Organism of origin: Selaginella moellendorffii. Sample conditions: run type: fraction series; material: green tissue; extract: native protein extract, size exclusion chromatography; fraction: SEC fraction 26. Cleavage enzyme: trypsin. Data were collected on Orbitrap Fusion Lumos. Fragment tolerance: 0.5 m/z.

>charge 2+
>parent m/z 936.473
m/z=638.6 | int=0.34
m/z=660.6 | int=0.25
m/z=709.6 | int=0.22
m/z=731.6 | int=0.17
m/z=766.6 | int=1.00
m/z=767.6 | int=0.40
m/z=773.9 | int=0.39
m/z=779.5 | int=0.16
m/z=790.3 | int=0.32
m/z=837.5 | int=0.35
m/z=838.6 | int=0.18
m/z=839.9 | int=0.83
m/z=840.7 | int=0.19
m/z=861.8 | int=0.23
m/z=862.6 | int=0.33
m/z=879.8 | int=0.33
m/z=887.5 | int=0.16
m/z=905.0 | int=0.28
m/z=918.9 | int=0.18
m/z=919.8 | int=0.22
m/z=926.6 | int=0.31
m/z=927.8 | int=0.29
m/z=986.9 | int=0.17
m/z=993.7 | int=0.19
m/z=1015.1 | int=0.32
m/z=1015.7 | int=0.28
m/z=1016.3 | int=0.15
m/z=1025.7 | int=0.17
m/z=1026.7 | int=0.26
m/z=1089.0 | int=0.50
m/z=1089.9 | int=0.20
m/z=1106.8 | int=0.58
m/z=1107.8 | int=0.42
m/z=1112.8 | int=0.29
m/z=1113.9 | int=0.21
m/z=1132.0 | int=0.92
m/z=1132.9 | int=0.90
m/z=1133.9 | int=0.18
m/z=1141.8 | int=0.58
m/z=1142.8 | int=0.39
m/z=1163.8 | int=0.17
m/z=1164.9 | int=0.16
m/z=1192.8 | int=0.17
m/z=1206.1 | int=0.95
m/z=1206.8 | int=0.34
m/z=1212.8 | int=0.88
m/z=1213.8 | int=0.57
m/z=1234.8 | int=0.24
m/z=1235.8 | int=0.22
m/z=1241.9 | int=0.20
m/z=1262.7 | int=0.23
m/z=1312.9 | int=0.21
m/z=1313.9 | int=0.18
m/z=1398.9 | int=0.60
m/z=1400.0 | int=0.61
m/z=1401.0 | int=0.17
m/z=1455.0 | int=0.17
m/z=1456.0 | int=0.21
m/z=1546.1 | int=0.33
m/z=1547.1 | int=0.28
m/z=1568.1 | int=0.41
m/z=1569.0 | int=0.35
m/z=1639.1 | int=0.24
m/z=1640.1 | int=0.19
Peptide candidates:
#1 GGLVFWADM[Oxidation]IGAGYIASK (99%)
Modifications: oxidation on M9; Calculated mass: 1870.9288 Da; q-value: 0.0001; Observed mass: 1870.931 Da
Matched peaks: 638.6 -> y6 | 660.6 -> b6 | 709.6 -> y7 | 731.6 -> b7 | 766.6 -> y8 | 767.6 -> y8 M+1 | 773.9 -> y14²⁺ | 861.8 -> y9-H2O | 879.8 -> y9 | 993.7 -> b9 | 1026.7 -> y10 | 1106.8 -> b10 | 1107.8 -> b10 M+1 | 1141.8 -> y11 | 1142.8 -> y11 M+1 | 1163.8 -> b11 | 1164.9 -> b11 M+1 | 1212.8 -> y12 | 1213.8 -> y12 M+1 | 1234.8 -> b12 | 1235.8 -> b12 M+1 | 1398.9 -> y13 | 1400.0 -> y13 M+1 | 1455.0 -> b14 | 1546.1 -> y14 | 1547.1 -> y14 M+1 | 1568.1 -> b15 | 1569.0 -> b15 M+1 | 1639.1 -> b16 | 1640.1 -> b16 M+1